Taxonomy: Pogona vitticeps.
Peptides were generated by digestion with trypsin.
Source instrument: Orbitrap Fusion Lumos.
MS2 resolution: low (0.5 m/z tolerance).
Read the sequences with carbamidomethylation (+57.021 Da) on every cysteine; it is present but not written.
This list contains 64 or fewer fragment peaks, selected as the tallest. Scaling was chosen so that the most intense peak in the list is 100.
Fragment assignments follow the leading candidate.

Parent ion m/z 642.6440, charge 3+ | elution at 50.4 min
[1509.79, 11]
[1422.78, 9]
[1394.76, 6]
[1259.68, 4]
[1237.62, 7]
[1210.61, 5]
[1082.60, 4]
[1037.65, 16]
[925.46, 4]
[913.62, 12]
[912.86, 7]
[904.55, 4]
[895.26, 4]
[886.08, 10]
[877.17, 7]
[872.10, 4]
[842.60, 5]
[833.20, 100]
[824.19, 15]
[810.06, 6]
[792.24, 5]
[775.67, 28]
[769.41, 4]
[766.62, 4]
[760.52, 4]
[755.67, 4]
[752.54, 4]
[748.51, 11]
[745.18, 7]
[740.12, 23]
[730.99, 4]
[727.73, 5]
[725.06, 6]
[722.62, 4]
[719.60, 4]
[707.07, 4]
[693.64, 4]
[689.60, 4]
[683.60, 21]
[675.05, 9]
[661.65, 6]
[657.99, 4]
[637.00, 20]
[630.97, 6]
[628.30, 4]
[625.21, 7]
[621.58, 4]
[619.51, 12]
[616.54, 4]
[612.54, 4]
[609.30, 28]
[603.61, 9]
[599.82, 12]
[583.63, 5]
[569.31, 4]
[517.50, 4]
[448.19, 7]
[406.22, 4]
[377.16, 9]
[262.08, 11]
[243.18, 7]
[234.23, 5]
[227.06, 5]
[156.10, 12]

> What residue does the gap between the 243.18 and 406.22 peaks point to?
Observed 163.04, residue mass 163.06, matched to tyrosine (Y).

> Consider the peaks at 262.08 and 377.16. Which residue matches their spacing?
Difference 115.08, in line with aspartate (D) (residue mass 115.03).

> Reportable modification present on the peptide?
The answer is no.

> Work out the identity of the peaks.
156.10 [y(1)] | 243.18 [y(2)] | 406.22 [y(3)] | 569.31 [y(4)] | 769.41 [y(6)] | 925.46 [y(7)] | 1237.62 [y(10)] | 619.51 [y(10)^2] | 683.60 [y(11)^2] | 740.12 [y(12)^2] | 775.67 [y(13)^2] | 833.20 [y(14)^2] | 609.30 [y(15)^3] | 262.08 [b(2)] | 377.16 [b(3)] | 448.19 [b(4)] | 842.60 [b(14)^2] | 886.08 [b(15)^2] | 730.99 [y(12)-H2O^2] | 824.19 [y(14)-H2O^2] | 637.00 [prec-H2O^3]

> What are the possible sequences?
TCDALQAKIREAYYSH 99%

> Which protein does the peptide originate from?
proton-translocating NAD(P)(+) transhydrogenase (LOC110077267, A0A6J0TE31), residues 1068 to 1083.

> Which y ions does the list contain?
y1, y2, y3, y4, y6, y7, y10, y11, y12, y13, y14 and y15.

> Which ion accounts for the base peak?
m/z 833.20: y(14)^2, the last 14 residues (DALQAKIREAYYSH), charge 2+.

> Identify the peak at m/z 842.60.
That's b(14)^2 at m/z 842.60, in other words the first 14 residues (TCDALQAKIREAYY), charge 2+.